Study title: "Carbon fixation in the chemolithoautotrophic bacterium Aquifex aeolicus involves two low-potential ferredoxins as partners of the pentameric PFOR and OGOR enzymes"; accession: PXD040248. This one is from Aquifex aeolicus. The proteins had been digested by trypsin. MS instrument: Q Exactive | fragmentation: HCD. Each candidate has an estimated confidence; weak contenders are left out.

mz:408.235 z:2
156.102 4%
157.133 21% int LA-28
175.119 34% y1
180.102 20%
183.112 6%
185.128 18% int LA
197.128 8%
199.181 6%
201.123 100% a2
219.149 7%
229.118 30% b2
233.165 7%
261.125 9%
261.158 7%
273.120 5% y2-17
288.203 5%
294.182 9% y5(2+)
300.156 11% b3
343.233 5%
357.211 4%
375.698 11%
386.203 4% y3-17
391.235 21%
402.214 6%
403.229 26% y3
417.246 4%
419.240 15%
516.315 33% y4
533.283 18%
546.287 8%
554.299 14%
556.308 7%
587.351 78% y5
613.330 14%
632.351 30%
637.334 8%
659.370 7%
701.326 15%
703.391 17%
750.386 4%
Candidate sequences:
1. DLAIIDR 98%
Molecular formula: C35H62N10O12
Intensity explained: 56%
Cleavages seen: 4 of 6
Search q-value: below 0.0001
Organism: Aquifex aeolicus
Measured neutral mass: 814.455 Da
Residues whose order the peaks leave open: D1-L2, I5-D6